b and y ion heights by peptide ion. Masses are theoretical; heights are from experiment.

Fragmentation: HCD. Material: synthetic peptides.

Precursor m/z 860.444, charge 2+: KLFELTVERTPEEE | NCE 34
1591.785/147 <y13>
1478.701/473 <y12>
1331.633/453 <y11>
1202.590/668 <y10>
1089.506/1000 <y9>
988.458/460 <y8>
889.390/411 <y7>
786.917/121 <b13++>
760.347/333 <y6>
732.429/56 <b6>
722.396/142 <b12++>
631.381/127 <b5>
604.246/98 <y5>
518.297/118 <b4>
503.198/364 <y4>
389.255/200 <b3>
242.186/335 <b2>
148.060/232 <y1>

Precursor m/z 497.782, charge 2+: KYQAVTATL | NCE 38
762.414/165 <b7>
691.377/286 <b6>
590.330/324 <b5>
491.261/362 <b4>
420.224/147 <b3>
346.192/84 <b6++>
292.166/102 <b2>
233.150/739 <y2>
132.102/1000 <y1>

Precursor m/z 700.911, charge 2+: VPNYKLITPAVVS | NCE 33
1204.694/9 <y11>
1196.704/463 <b11>
1097.635/679 <b10>
1090.651/10 <y10>
1026.598/19 <b9>
929.545/467 <b8>
927.587/74 <y9>
828.498/355 <b7>
715.414/278 <b6>
648.390/25 <b12++>
602.330/167 <b5>
598.856/402 <b11++>
573.324/68 <y6>
549.321/1000 <b10++>
513.803/168 <b9++>
474.235/148 <b4>
472.277/171 <y5>
465.276/92 <b8++>
311.171/108 <b3>
304.187/46 <y3>
205.118/840 <y2>
197.128/182 <b2>
106.050/28 <y1>

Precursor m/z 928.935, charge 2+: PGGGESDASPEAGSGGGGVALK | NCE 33
1759.809/11 <y21>
1710.757/6 <b21>
1702.788/9 <y20>
1597.672/28 <b20>
1588.745/8 <y18>
1526.635/22 <b19>
1459.702/95 <y17>
1427.567/63 <b18>
1372.670/63 <y16>
1370.546/10 <b17>
1313.524/10 <b16>
1257.643/181 <y15>
1256.503/13 <b15>
1199.481/27 <b14>
1186.606/345 <y14>
1112.449/30 <b13>
1099.574/1000 <y13>
1055.428/86 <b12>
1002.521/68 <y12>
984.391/77 <b11>
880.408/8 <y21++>
873.479/296 <y11>
855.348/18 <b10>
823.387/20 <y19++>
802.442/397 <y10>
758.295/448 <b9>
745.420/134 <y9>
671.263/275 <b8>
658.388/254 <y8>
601.367/148 <y7>
600.226/697 <b7>
593.807/12 <y14++>
550.291/46 <y13++>
544.345/138 <y6>
487.324/139 <y5>
485.199/349 <b6>
430.302/85 <y4>
398.167/792 <b5>
331.234/543 <y3>
269.124/339 <b4>
260.197/396 <y2>
212.103/239 <b3>
155.081/177 <b2>
147.113/412 <y1>

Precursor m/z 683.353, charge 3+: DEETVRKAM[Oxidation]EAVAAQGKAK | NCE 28
951.473/340 <b18++>
929.469/150 <b8>
915.954/256 <b17++>
902.491/547 <y17++>
843.505/295 <y9>
837.970/247 <y16++>
823.396/236 <b15++>
787.446/126 <y15++>
772.468/490 <y8>
723.848/152 <b13++>
688.330/742 <b12++>
673.399/1000 <y7>
638.796/459 <b11++>
603.277/183 <b10++>
602.362/547 <y6>
538.756/133 <b9++>
475.167/135 <b4>
403.266/224 <y4>
374.119/226 <b3>
245.077/723 <b2>
218.150/509 <y2>
147.113/708 <y1>

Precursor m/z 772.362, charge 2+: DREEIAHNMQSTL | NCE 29
1096.484/180 <b9>
965.444/227 <b8>
851.401/464 <b7>
830.383/105 <y7>
714.342/333 <b6>
706.815/218 <b12++>
656.291/463 <b11++>
643.305/284 <b5>
612.775/1000 <b10++>
548.746/479 <b9++>
530.221/177 <b4>
483.225/928 <b8++>
426.204/151 <b7++>
320.182/109 <y3>
233.150/91 <y2>
132.102/56 <y1>

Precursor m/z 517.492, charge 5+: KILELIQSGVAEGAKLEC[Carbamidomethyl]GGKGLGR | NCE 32
1046.541/89 <y10>
933.457/81 <y9>
873.452/65 <y18++>
829.936/105 <y17++>
804.414/110 <y8>
801.425/52 <y16++>
751.891/823 <y15++>
716.372/398 <y14++>
710.481/299 <b6>
651.851/678 <y13++>
644.384/93 <y7>
625.323/62 <y19+++>
623.340/98 <y12++>
597.397/1000 <b5>
587.822/151 <y11++>
587.362/33 <y6>
582.637/668 <y18+++>
553.626/343 <y17+++>
534.619/192 <y16+++>
523.774/125 <y10++>
501.596/713 <y15+++>
484.313/213 <b4>
477.917/96 <y14+++>
467.232/63 <y9++>
434.903/151 <y13+++>
419.773/19 <b7++>
402.711/151 <y8++>
402.246/153 <y4>
355.744/31 <b6++>
355.270/95 <b3>
345.224/15 <y3>
322.696/32 <y7++>
294.185/22 <y6++>
242.186/53 <b2>
232.140/34 <y2>
175.119/164 <y1>

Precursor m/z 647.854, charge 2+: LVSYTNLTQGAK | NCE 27
1181.616/39 <y11>
1148.595/3 <b11>
1082.548/1000 <y10>
1020.536/3 <b9>
995.516/145 <y9>
892.477/3 <b8>
832.452/326 <y8>
791.430/8 <b7>
731.405/161 <y7>
678.346/6 <b6>
617.362/66 <y6>
591.312/25 <y11++>
564.303/13 <b5>
541.777/35 <y10++>
504.278/137 <y5>
498.261/25 <y9++>
463.255/8 <b4>
416.730/23 <y8++>
403.230/47 <y4>
300.192/128 <b3>
275.171/60 <y3>
218.150/8 <y2>
213.160/517 <b2>
147.113/31 <y1>

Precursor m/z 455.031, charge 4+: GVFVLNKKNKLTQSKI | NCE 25
1059.652/1 <y9>
757.475/10 <y13++>
707.941/93 <y12++>
689.419/7 <y6>
651.399/28 <y11++>
594.377/11 <y10++>
587.365/3 <y15+++>
576.335/20 <y5>
562.674/5 <b15+++>
554.342/1000 <y14+++>
530.330/9 <y9++>
516.318/1 <b5>
505.319/173 <y13+++>
490.965/2 <b13+++>
475.287/4 <y4>
472.296/113 <y12+++>
466.282/11 <y8++>
443.779/2 <b8++>
434.602/10 <y11+++>
409.261/3 <y7++>
403.234/2 <b4>
396.587/2 <y10+++>
347.229/5 <y3>
345.213/1 <y6++>
304.166/18 <b3>
288.671/2 <y5++>
260.197/6 <y2>
157.097/103 <b2>
132.102/20 <y1>

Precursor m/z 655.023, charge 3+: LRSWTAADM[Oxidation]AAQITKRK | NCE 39
1048.488/87 <b9>
915.573/222 <y8>
901.453/1000 <b8>
844.536/364 <y7>
786.426/210 <b7>
773.499/531 <y6>
715.389/411 <b6>
645.441/433 <y5>
644.352/204 <b5>
543.304/56 <b4>
532.357/371 <y4>
524.748/65 <b9++>
451.230/147 <b8++>
431.309/106 <y3>
393.716/80 <b7++>
358.198/48 <b6++>
303.214/127 <y2>
270.192/64 <b2>
147.113/394 <y1>

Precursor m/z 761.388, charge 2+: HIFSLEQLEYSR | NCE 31
1384.711/168 <y11>
1347.658/2 <b11>
1271.627/1000 <y10>
1260.626/3 <b10>
1124.558/223 <y9>
1097.563/11 <b9>
1037.526/70 <y8>
968.520/10 <b8>
924.442/114 <y7>
855.436/16 <b7>
795.400/86 <y6>
727.377/20 <b6>
667.341/35 <y5>
636.317/3 <y10++>
598.335/13 <b5>
554.257/37 <y4>
485.251/31 <b4>
428.222/7 <b7++>
425.214/75 <y3>
398.219/58 <b3>
262.151/21 <y2>
251.150/616 <b2>
175.119/48 <y1>

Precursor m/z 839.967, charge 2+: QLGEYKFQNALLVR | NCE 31
1437.785/297 <y12>
1380.763/55 <y11>
1251.721/299 <y10>
1088.657/394 <y9>
960.562/1000 <y8>
866.441/50 <b7>
813.494/525 <y7>
775.938/152 <y13++>
719.396/383 <y12++>
703.377/24 <b12++>
690.885/38 <y11++>
685.436/278 <y6>
626.364/238 <y10++>
591.277/75 <b5>
571.393/185 <y5>
544.832/174 <y9++>
500.355/128 <y4>
428.214/181 <b4>
387.271/206 <y3>
299.171/97 <b3>
274.187/152 <y2>
242.150/218 <b2>
175.119/426 <y1>

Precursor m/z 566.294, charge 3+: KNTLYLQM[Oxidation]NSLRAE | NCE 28
1240.599/5 <y10>
1122.561/4 <b9>
1077.536/15 <y9>
1008.518/29 <b8>
964.452/93 <y8>
861.483/215 <b7>
836.393/519 <y7>
775.411/28 <b13++>
739.893/63 <b12++>
733.424/481 <b6>
727.869/5 <y12++>
689.358/801 <y6>
677.345/9 <y11++>
620.803/86 <y10++>
620.340/1000 <b5>
605.300/82 <b10++>
575.315/570 <y5>
561.784/18 <b9++>
504.763/207 <b8++>
488.283/607 <y4>
482.729/272 <y8++>
457.277/338 <b4>
431.245/139 <b7++>
418.700/255 <y7++>
375.199/317 <y3>
367.216/199 <b6++>
345.182/36 <y6++>
344.193/72 <b3>
310.674/46 <b5++>
288.161/17 <y5++>
243.145/99 <b2>
219.098/114 <y2>
188.103/6 <y3++>
148.060/115 <y1>

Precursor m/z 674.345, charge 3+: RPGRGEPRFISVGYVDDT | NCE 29
1368.679/162 <y12>
951.484/163 <b17++>
932.963/96 <y17++>
893.971/469 <b16++>
884.437/139 <y16++>
855.926/23 <y15++>
836.458/471 <b15++>
786.923/964 <b14++>
705.392/569 <b13++>
676.881/165 <b12++>
653.348/137 <b6>
636.317/48 <y11++>
627.347/50 <b11++>
583.831/94 <b10++>
527.289/43 <b9++>
524.305/29 <b5>
453.754/80 <b8++>
449.188/72 <y4>
350.119/107 <y3>
327.178/1000 <b6++>
262.656/31 <b5++>
254.161/170 <b2>
235.092/435 <y2>
234.146/71 <b4++>
120.066/464 <y1>